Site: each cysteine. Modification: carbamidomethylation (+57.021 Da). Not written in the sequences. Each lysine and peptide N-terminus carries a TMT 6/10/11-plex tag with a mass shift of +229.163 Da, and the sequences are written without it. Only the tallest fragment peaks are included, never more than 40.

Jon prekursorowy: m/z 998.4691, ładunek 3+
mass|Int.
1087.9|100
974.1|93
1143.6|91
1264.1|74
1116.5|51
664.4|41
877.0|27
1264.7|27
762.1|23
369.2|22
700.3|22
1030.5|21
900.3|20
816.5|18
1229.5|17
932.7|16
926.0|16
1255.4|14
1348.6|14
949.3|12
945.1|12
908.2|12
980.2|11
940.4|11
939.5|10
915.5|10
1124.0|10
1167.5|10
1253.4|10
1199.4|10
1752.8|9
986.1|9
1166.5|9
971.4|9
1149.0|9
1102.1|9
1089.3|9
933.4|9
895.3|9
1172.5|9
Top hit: EEPDSENIPQELLSNLGHPES[Phospho]PPR (high)
Elemental formula: C122[13C]4H199N33[15N]O48P | Precursor mass error: -5.5 ppm | Intensity explained: 50% | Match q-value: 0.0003 | Protein match: S-phase kinase-associated protein 2 (SKP2, Q13309) | Protein positions: 44-67 | Taxon: Homo sapiens | Observed mass: 2992.385 Da | Stretches of unproven order: E1-D4, S5-I8, P9-H18, P19-E20, P22-R24
Marked peaks: {"y3": 369.2, "y6-H3PO4": 664.4, "b4": 700.3, "y6": 762.1, "y16-H3PO4^2+": 877.0, "y16^2+": 926.0, "y17-H3PO4^2+": 933.4, "y9-H3PO4": 971.4, "b7 or y18-H2O^2+": 1030.5, "b18^2+": 1116.5, "b8": 1143.6, "y10-NH3": 1166.5, "y11-H3PO4": 1172.5, "b20^2+": 1229.5, "y22^2+ or y11-NH3": 1253.4, "b21-H3PO4^2+": 1264.1, "y16-H3PO4": 1752.8}

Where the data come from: Source organism: Homo sapiens. Digestion of the proteins employed trypsin. Setup: Orbitrap Fusion Lumos, CID. Fragment m/z values are accurate only to about 0.5.